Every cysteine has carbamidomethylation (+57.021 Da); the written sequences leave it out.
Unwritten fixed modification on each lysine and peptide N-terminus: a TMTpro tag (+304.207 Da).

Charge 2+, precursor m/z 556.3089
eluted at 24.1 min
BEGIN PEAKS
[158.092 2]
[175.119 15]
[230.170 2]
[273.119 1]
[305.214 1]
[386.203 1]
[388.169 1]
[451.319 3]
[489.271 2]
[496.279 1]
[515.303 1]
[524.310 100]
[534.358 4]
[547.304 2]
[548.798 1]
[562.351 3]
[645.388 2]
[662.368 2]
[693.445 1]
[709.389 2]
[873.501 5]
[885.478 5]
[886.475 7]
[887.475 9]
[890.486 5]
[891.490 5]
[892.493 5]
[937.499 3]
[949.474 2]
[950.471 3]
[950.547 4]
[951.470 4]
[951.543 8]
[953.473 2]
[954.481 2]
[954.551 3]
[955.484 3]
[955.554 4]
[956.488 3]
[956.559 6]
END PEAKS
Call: GSIM(+15.99)LDR
Probability: 90%
Close rivals: n/a
Modifications: oxidation on M4
Monoisotopic mass: 1110.6028 Da
Precursor mass error: +0.4 ppm
Explained intensity: 60%
Bonds covered: 3 of 6
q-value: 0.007
Species: Mus musculus
Observed mass: 1110.603 Da
Residues the ladder does not order: G1-I3, L5-D6
What each peak is: 158.092 -> y1-NH3 | 175.119 -> y1 | 273.119 -> y2-NH3 | 305.214 -> intact tag | 386.203 -> y3-NH3 | 524.310 -> precursor-CH4SO++ | 534.358 -> a3 | 547.304 -> precursor-H2O++ | 562.351 -> b3 | 645.388 -> b4-CH4SO | 709.389 -> b4 | 873.501 -> b6-CH4SO | 937.499 -> b6

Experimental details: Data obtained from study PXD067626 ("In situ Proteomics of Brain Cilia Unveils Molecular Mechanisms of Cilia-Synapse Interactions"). Sample source (organism): Mus musculus. Conditions of this sample: extract: streptavidin-enriched biotinylated proteins; fraction: fraction 4. The peptides result from digestion with trypsin. Fragmentation was done with HCD.